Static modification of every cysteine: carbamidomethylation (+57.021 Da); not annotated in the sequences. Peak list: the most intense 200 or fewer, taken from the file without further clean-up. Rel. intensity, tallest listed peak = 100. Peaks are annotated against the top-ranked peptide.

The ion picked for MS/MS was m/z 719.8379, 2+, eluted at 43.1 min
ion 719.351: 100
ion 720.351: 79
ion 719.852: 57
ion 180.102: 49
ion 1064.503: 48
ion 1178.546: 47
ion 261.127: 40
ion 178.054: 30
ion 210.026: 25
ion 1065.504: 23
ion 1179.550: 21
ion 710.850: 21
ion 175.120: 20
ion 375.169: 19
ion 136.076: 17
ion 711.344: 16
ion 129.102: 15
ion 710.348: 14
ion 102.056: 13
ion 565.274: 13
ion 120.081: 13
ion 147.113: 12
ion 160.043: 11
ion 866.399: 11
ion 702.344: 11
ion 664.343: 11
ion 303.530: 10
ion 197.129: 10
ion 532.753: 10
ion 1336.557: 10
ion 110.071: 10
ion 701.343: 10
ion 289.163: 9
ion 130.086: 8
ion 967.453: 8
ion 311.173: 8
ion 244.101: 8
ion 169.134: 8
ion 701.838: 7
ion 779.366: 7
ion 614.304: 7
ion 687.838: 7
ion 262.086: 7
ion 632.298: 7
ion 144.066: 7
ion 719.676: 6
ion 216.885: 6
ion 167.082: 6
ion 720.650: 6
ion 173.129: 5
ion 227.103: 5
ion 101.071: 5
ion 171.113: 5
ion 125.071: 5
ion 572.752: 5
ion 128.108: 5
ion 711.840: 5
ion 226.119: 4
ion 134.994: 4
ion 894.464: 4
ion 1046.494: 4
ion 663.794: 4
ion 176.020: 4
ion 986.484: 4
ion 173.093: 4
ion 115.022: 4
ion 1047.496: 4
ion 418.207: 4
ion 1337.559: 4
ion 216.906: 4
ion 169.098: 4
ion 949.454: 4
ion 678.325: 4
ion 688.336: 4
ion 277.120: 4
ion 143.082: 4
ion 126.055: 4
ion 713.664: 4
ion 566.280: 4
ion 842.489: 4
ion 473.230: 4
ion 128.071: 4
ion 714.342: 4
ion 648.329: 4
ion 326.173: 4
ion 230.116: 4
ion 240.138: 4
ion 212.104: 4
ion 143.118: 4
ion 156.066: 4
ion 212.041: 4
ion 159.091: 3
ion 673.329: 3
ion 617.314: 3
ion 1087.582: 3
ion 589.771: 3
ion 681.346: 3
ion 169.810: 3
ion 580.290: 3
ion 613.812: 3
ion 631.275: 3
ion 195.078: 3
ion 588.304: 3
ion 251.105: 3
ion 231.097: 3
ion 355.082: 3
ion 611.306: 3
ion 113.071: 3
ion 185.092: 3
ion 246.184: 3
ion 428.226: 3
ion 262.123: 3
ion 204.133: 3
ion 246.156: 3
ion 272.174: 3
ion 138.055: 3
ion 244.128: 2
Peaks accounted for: y1+ 175.120, y2+ 289.163, y3+ 418.207, y4+ 565.274, y5+ 664.343, y6+ 779.366, y7+ 866.399, y8+ 967.453, y9+ 1064.503, y9++ 532.753, y10+ 1178.546, y10++ 589.771, b2+ 261.127, b3+ 375.169, y8-H2O+ 949.454, y9-H2O+ 1046.494, b2-CH4SO+ 197.129, b3-CH4SO+ 311.173, prec-CH4SO++ 687.838, imm E 102.056, imm F 120.081, y4+ iso1 566.280, prec-CH4SO++ iso1 688.336, y9-H2O+ iso1 1047.496, y9+ iso1 1065.504, y10+ iso1 1179.550
Peptide call: LM[Oxidation]NPTSDVFENR
Conf.: 99%
Alternatives: none found
Modified residues: oxidation on M2; Formula: C60H95N17O22S; Calculated mass: 1437.6558 Da; Error: +3.8 ppm; Explained intensity: 31%; Cleavages seen: 10 of 11; Precursor neutral mass: 1437.661 Da; Residues the ladder does not order: L1-M2

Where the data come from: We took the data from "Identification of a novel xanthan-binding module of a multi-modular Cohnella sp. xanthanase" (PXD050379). The origin of the sample is Cohnella sp. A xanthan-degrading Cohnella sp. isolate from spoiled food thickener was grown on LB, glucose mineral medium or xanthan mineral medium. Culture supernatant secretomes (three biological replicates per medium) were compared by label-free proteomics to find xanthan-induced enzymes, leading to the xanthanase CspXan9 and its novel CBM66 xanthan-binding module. Sample details: strain: 56 VKM B-36720; genome: JAZDQE000000000; material: culture supernatant (secretome); extract: in-gel tryptic digest. Protease: trypsin. Fragment spectra were generated by HCD and measured on Q Exactive HF.